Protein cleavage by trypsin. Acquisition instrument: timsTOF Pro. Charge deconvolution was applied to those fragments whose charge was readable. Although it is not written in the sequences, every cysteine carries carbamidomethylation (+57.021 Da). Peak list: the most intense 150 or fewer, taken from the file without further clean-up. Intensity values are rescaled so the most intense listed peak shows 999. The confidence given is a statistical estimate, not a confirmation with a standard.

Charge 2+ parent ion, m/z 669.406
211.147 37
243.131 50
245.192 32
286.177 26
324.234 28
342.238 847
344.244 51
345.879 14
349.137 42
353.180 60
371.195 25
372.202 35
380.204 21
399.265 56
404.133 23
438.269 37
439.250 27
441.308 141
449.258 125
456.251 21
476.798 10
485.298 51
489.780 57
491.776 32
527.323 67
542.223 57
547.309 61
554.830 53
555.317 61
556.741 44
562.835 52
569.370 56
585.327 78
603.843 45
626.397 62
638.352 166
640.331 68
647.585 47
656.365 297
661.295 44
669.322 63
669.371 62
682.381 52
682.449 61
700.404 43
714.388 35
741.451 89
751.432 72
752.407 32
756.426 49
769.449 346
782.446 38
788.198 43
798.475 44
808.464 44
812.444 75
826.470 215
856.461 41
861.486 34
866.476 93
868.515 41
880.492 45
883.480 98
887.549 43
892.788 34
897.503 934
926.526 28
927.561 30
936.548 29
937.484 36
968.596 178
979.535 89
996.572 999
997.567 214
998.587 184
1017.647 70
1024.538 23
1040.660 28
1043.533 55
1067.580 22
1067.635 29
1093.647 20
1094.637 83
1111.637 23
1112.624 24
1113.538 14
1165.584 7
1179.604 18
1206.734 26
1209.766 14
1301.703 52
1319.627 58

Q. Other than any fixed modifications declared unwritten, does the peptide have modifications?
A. Yep: hydroxyisobutyrylation on K4.

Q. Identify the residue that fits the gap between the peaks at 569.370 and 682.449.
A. The peaks are 113.079 apart, matching leucine or isoleucine (L/I) with residue mass 113.084.

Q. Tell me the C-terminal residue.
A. L/I, that is, leucine or isoleucine.

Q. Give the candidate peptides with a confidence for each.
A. ELQK(hib)AIGAVPLI - 90%

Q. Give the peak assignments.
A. 996.572 b9, 897.503 b8, 342.238 y3, 769.449 b6, 656.365 b5, 826.470 b7, 997.567 b9 isotope, 638.352 b5-H2O, 441.308 y4, 449.258 b8++, 741.451 a6, 979.535 b9-NH3, 585.327 b4, 751.432 b6-H2O, 527.323 internal LQK(hib)A, 682.449 y7, 547.309 b10++, 353.180 b3-H2O, 489.780 b9-H2O++, 569.370 y6, 243.131 b2, 880.492 b8-NH3, 808.464 b7-H2O, 798.475 a7, 211.147 internal PL, 752.407 b6-NH3, 1206.734 b11, 286.177 internal K(hib)A, 371.195 b3, 1093.647 b10